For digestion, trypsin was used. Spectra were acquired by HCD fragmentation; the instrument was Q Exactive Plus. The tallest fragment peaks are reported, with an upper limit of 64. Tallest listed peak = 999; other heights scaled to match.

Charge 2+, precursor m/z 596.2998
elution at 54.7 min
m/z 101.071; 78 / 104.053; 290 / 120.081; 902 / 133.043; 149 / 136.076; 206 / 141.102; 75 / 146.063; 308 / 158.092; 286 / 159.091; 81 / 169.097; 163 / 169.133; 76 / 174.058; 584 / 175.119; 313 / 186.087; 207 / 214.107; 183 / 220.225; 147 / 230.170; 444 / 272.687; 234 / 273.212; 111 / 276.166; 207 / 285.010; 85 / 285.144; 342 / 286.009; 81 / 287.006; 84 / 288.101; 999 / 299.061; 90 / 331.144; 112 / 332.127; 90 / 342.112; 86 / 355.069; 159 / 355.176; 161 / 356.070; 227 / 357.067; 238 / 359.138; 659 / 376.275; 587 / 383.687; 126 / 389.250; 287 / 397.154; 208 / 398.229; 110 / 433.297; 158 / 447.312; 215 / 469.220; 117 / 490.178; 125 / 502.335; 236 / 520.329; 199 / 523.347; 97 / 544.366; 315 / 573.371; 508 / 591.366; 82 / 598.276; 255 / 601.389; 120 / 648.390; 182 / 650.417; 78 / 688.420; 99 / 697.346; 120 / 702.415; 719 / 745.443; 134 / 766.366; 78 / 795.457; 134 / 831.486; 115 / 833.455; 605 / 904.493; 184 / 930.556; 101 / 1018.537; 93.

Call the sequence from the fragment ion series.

At charge 2+, a precursor m/z of 596.2998 gives a neutral mass of 1190.585 Da.

With water plus a proton (19.018) as the starting point, the y ladder from the C-terminus reads:
y1 175.119: +156.101 = R
y2 276.166: +101.047 = T
y3 389.250: +113.084 = L/I
y4 502.335: +113.085 = L/I
y5 573.371: +71.036 = A
y6 702.415: +129.044 = E
y7 833.455: +131.040 = M
y8 904.493: +71.038 = A
y9 1018.537: +114.044 = N
From the end of the y ladder to the whole peptide (MH+): 173.06 = M with the terminal +42.01

Take a proton (1.007) as the start and read the b series from the N-terminus:
b1 174.058: +173.051 = M with the terminal +42.01
b2 288.101: +114.043 = N
b3 359.138: +71.037 = A
b4 490.178: +131.040 = M

Sequence matched: (ac)-MNAMEAILTR (theoretical mass 1190.579 Da). The ladders do not distinguish L from I.

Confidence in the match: near certain
Peak annotations: [(175.12, "y1"), (276.17, "y2"), (389.25, "y3"), (502.34, "y4"), (573.37, "y5"), (702.42, "y6"), (833.46, "y7"), (904.49, "y8"), (1018.54, "y9"), (174.06, "b1"), (288.10, "b2"), (359.14, "b3"), (490.18, "b4"), (158.09, "y1-NH3"), (342.11, "b3-NH3"), (146.06, "a1"), (331.14, "a3"), (186.09, "internal NA"), (332.13, "internal AME"), (104.05, "imm M")]